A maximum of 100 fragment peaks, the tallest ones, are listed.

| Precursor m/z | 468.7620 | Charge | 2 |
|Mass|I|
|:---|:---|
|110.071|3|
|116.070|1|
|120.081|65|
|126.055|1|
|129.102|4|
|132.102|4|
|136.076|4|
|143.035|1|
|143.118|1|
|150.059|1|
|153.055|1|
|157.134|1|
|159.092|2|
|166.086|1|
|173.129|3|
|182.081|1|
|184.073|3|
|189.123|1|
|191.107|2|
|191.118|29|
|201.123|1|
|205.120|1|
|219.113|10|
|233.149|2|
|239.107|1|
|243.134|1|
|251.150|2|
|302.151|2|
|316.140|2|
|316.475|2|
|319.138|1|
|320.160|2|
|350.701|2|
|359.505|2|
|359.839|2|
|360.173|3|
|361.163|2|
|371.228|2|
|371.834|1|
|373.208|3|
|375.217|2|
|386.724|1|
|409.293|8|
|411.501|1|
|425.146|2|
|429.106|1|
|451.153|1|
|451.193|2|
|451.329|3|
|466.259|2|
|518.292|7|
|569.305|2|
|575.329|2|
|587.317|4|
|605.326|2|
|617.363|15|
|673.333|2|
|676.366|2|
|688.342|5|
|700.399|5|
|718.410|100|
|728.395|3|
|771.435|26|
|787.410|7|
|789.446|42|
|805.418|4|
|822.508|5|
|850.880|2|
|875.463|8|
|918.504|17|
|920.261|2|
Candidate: FATVRETL - high
Matched intensity: 71%
Species: Homo sapiens
Measured neutral mass: 935.509 Da
Order not shown by the fragments: none
Assigned peaks: 120.081 [immonium F], 132.102 [y1], 173.129 [int TV-CO], 191.118 [a2], 201.123 [int TV], 219.113 [b2], 233.149 [y2], 302.151 [b3-H2O], 320.160 [b3], 350.701 [y6-H2O++], 518.292 [y4], 575.329 [b5], 617.363 [y5], 700.399 [y6-H2O], 718.410 [y6], 771.435 [y7-H2O], 787.410 [b7-H2O], 789.446 [y7], 805.418 [b7]

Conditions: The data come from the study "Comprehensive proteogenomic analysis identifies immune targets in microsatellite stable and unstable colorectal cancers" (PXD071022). The sample was taken from Homo sapiens. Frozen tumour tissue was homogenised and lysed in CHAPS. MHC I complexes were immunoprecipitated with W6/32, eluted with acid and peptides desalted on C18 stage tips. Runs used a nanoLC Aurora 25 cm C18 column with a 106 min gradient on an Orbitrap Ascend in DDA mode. Sample conditions: material: primary tumor tissue (colon); clinical group: colorectal signet ring cell carcinoma; extract: HLA class I peptides (W6/32 immunoprecipitation). No protease was used to prepare these peptides. Spectra were acquired on Orbitrap Ascend.